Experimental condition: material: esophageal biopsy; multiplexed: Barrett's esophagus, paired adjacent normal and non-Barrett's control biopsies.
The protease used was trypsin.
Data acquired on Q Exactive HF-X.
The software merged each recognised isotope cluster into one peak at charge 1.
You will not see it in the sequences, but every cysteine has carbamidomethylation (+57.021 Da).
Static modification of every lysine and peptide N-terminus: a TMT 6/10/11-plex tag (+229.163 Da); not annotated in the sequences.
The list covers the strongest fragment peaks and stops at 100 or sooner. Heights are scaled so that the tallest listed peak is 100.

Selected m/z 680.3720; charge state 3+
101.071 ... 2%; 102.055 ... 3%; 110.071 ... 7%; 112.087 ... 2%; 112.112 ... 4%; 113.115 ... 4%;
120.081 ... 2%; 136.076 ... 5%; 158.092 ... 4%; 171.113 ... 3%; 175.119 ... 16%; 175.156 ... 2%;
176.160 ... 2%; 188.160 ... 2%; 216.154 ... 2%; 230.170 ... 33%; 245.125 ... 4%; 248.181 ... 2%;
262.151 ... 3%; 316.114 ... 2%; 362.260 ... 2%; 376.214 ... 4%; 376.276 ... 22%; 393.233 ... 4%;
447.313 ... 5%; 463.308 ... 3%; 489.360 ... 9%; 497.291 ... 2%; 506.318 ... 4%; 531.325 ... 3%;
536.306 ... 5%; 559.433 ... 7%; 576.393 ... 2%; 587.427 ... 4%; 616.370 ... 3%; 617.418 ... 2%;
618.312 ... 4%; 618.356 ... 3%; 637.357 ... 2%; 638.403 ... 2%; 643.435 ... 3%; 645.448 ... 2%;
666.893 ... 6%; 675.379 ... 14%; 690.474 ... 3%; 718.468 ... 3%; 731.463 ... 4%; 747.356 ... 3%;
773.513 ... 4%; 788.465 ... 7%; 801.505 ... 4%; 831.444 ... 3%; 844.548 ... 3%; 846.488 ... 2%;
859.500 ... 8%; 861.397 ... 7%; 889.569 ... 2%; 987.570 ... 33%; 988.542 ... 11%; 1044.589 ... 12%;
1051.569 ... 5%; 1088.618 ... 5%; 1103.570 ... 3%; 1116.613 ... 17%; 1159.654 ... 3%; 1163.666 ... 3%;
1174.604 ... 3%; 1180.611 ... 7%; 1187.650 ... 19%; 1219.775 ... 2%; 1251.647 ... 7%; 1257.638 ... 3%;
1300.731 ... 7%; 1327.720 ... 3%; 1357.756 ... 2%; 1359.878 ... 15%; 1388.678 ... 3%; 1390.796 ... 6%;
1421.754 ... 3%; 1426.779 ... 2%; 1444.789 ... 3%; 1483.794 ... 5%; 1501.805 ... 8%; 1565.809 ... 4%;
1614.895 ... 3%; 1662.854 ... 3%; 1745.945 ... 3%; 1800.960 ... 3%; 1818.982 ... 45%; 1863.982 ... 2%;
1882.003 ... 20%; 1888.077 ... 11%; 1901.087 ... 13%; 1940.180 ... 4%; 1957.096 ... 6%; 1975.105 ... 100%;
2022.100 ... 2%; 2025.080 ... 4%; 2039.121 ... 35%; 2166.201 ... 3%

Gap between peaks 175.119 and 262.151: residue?
The step is 87.032; serine (S) has residue mass 87.032 and matches it.

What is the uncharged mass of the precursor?
Applying (m/z − 1.00728) × 3 yields 2038.094 Da.

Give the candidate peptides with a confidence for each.
KMM[+15.9949]ADEALGSGLVSR
Confidence: 95%
Alternatives: KM[+15.9949]MADEALGSGLVSR [5%]

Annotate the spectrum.
y1 = 175.119, y2 = 262.151, y5 = 531.325, y6 = 618.356, y7 = 675.379, y8 = 788.465, y9 = 859.500, y10 = 988.542, y11 = 1103.570, y12 = 1174.604, b1 = 587.427, b2 = 718.468, b5 = 1051.569, b6 = 1180.611, b7 = 1251.647, b9 = 1421.754, b11 = 1565.809, y1-NH3 = 158.092, y2-NH3 = 245.125, y13-CH4SO = 1257.638, y14-CH4SO = 1388.678, b3-CH4SO = 801.505, b5-CH4SO = 987.570, b6-CH4SO = 1116.613, b7-CH4SO = 1187.650, b8-CH4SO = 1300.731, b9-CH4SO = 1357.756, b10-CH4SO = 1444.789, b11-CH4SO = 1501.805, b12-CH4SO = 1614.895, b12-NH3 2+ = 831.444, a1 = 559.433, a2 = 690.474, immonium E = 102.055, immonium R-NH3 = 112.087, whole tag = 230.170

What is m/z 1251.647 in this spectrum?
m/z 1251.647 is b7: the first 7 residues (KMMADEA), charge 1+.

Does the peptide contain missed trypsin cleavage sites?
Missed sites: 1, after K1.

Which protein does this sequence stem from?
Delta(3,5)-Delta(2,4)-dienoyl-CoA isomerase, mitochondrial (ECH1, Q13011), residues 231 to 245.